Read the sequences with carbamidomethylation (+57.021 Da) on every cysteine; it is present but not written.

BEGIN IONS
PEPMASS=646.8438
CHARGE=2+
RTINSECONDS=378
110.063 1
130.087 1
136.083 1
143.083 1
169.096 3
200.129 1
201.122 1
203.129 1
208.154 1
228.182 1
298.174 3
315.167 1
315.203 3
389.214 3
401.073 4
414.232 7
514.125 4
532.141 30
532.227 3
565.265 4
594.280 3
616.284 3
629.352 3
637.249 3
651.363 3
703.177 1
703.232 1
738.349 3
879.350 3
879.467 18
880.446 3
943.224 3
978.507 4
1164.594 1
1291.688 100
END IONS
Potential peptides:
1) KADVPPPSADPAK (0.90)
Calculated monoisotopic mass: 1291.6772 Da
Error: -3.2 ppm
Share of listed intensity explained: 17%
Cleavages seen: 4 of 12
Precursor neutral mass: 1291.673 Da
Marked peaks: 130.09 = y1-NH3, 201.12 = y2-NH3, 298.17 = y3-NH3, 315.17 = b3, 315.20 = y3, 414.23 = b4, 879.47 = y9, 978.51 = b10, 1164.59 = y12

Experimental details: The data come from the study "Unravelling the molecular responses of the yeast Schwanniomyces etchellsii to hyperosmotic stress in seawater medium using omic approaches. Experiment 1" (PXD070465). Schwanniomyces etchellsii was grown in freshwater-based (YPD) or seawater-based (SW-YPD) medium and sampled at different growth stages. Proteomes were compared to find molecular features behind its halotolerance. Proteins were proteolysed with trypsin. The spectra were recorded on TripleTOF 6600+.